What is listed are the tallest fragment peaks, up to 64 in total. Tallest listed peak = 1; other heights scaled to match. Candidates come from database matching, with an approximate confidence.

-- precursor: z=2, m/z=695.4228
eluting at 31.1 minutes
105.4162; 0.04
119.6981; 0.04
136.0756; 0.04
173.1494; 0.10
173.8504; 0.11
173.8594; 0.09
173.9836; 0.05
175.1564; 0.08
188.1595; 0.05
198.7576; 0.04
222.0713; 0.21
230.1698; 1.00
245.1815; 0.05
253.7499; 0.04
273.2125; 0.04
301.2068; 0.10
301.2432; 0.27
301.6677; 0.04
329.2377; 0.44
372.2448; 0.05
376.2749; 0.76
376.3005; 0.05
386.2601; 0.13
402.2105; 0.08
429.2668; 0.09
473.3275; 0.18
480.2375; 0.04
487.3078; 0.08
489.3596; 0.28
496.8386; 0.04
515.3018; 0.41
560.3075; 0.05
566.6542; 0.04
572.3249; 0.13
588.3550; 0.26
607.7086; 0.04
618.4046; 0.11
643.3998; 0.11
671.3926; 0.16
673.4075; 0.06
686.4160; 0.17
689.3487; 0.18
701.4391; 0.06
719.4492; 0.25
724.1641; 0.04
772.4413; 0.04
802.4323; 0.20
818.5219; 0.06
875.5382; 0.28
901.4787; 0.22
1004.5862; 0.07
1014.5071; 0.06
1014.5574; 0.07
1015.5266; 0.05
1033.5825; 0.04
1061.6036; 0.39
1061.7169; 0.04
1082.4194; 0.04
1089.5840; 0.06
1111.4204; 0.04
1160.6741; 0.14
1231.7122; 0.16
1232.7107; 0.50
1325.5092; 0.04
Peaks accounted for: 376.2749 (y1 +K[+229.1629]), 489.3596 (y2 +L), 618.4046 (y3 +E), 719.4492 (y4 +T), 818.5219 (y5 +V), 875.5382 (y6 +G), 1004.5862 (y7 +E), 1061.6036 (y8 +G), 329.2377 (b1 +[+229.1629]-V), 386.2601 (b2 +G), 515.3018 (b3 +E), 572.3249 (b4 +G), 671.3926 (b5 +V), 772.4413 (b6 +T), 901.4787 (b7 +E), 1014.5574 (b8 +L), 701.4391 (y4-H2O), 429.2668 (y6-H2O++), 301.2432 (a1), 487.3078 (a3), 643.3998 (a5), 686.4160 (prec-H2O++), 230.1698 (cleaved tag)
Peptide: [+229.1629]-VGEGVTELK[+229.1629]
Est. probability: 99%
Molecular formula: C56[13C]8H110N12[15N]2O19
Calculated monoisotopic mass: 1388.8281 Da
Error: +2.1 ppm
Cleavages seen: 8 of 8
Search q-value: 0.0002
Observed mass: 1388.831 Da
Order not shown by the fragments: none
Likely also present: [+229.1629]-AAGMELPDK[+229.1629] (2+, m/z 695.40): 372.2448 (b2), 560.3075 (b4), 588.3550 (y3), 689.3487 (b5), 802.4323 (b6), 1014.5071 (b8), 1089.5840 (y8)

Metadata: This sample is of Oceanidesulfovibrio marinus origin. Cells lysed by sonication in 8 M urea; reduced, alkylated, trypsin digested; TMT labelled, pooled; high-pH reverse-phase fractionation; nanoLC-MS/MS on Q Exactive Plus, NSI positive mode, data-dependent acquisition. Sample details: run type: fraction series; strain: CS1; material: cells. Digestion protease: trypsin. Run on Q Exactive Plus, fragmented with HCD.